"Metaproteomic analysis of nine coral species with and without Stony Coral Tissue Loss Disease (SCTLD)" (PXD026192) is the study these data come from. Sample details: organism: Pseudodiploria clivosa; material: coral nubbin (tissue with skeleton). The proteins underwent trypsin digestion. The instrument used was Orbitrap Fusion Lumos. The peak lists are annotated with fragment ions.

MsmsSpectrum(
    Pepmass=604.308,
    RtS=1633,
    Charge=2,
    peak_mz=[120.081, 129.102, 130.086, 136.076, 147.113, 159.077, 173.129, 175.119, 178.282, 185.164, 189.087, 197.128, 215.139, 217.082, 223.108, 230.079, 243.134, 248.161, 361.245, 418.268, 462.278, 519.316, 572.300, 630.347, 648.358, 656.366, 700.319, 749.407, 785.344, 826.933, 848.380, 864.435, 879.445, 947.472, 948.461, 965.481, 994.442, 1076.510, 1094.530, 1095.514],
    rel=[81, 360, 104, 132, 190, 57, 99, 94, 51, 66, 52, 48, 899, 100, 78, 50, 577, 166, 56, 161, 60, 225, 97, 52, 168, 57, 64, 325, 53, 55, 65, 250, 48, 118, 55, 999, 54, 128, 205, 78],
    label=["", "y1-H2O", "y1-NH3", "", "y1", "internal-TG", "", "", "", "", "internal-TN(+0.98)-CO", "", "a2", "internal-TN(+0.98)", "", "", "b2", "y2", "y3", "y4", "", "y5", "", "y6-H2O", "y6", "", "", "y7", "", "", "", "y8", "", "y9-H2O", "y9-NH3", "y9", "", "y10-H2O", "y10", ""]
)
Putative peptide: LETN(+0.98)TQ(+0.98)TGLTK
Confidence: 99%
Theoretical neutral mass: 1206.5980 Da; Intensity explained: 80%; Bond coverage: 10 of 10; Observed mass: 1206.601 Da; Order taken from the database: none